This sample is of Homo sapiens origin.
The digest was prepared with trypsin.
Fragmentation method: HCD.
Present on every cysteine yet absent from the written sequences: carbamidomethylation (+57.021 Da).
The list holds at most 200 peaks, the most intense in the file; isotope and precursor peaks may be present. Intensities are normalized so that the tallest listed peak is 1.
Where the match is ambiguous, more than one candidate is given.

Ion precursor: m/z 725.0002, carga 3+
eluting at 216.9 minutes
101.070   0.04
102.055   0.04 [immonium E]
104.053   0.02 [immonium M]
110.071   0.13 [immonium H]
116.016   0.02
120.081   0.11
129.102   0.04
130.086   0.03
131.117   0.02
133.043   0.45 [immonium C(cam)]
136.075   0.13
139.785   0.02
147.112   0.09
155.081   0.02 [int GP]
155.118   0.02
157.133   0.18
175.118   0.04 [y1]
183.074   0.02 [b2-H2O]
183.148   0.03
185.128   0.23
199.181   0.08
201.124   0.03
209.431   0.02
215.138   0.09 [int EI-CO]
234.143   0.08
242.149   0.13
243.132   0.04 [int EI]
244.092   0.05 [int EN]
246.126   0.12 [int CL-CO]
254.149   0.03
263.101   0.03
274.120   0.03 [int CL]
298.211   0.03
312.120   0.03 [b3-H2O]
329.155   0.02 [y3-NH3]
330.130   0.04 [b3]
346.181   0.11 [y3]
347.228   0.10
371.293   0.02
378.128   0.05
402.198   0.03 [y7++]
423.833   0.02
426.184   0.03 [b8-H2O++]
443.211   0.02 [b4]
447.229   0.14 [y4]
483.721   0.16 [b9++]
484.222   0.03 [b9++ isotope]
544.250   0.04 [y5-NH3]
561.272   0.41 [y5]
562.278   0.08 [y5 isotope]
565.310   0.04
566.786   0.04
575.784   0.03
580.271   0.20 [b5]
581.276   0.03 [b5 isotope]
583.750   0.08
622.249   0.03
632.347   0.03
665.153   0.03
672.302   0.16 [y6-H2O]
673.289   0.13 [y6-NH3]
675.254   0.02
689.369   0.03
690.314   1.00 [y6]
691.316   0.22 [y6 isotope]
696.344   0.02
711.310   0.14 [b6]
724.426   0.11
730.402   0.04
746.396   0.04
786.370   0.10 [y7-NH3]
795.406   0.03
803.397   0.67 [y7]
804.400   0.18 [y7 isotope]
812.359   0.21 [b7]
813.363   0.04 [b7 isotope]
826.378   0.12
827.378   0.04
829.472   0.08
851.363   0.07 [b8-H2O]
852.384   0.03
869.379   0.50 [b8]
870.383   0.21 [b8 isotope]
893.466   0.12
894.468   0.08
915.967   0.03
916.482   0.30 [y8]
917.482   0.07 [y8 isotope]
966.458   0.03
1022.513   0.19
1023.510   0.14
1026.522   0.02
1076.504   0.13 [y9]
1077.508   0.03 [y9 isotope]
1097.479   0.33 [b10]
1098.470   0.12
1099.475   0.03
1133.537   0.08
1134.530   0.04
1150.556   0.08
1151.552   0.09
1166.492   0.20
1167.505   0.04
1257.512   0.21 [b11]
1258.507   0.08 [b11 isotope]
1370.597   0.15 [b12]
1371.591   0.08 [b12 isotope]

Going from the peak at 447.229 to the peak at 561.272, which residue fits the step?
Subtraction gives 114.043, which matches the residue mass of asparagine (N) (114.043).

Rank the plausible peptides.
[Acetyl]-ASEIHMTGPMCLIENTNGR
Chance of being right: 0.99

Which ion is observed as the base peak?
The signal at m/z 690.314 corresponds to y6, namely the last 6 residues (ENTNGR), charge 1+.